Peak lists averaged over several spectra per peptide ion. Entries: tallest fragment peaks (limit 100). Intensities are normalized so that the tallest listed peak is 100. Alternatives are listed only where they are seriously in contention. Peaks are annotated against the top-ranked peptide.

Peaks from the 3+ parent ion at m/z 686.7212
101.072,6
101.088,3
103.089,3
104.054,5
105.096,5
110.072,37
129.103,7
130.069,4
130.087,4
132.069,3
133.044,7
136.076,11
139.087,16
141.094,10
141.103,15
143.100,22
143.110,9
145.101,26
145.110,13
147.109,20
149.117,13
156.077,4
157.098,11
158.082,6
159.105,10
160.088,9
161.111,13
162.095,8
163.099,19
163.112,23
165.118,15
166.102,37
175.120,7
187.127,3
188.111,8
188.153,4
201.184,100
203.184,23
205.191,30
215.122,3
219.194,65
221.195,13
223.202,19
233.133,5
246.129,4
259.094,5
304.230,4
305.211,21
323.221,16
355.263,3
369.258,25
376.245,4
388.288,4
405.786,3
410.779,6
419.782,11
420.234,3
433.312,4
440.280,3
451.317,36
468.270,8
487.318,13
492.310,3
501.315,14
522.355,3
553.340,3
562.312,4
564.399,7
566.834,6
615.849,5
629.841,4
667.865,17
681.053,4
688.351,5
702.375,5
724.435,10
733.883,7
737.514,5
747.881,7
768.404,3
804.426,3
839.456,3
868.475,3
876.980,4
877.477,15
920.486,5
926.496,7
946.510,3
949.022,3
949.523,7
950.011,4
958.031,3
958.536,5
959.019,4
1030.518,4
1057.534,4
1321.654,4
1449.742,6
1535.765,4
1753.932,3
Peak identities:
y1 +K(itraq8)	451.32
y2 +L	564.40
y3 +C(cam)	724.44
y4 +D	839.46
y4^2+	420.23
y5 +S	926.50
y6 +M	1057.53
y8 +TY	1321.65
b1 +(itraq8)-K(itraq8)	737.51
b1^2+	369.26
b2^2+ +T	419.78
b3^2+ +Y	501.32
b4^2+ +M	566.83
b6^2+ +SD	667.87
b7^2+ +C(cam)	747.88
b8^2+ +L	804.43
y1-H2O	433.31
b2-H2O^2+	410.78
b3-H2O^2+	492.31
parent-NH3^3+	681.05
Imm-M	104.05
Imm-C(cam)	133.04
Imm-Y	136.08
tag ion	305.21
Candidate: (itraq8)-K(itraq8)TYMSDC(cam)LK(itraq8)
How sure: secure, 99%
Formula: C69[13C]21H152N21[15N]3O25S2
Calculated monoisotopic mass: 2057.1417 Da
Explained intensity: 21%
Bond coverage: 8 of 8
Organism: Escherichia coli
Order not fixed by the main ion series: none

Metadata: The sample was prepared from Escherichia coli. MS2 fragmentation method: HCD.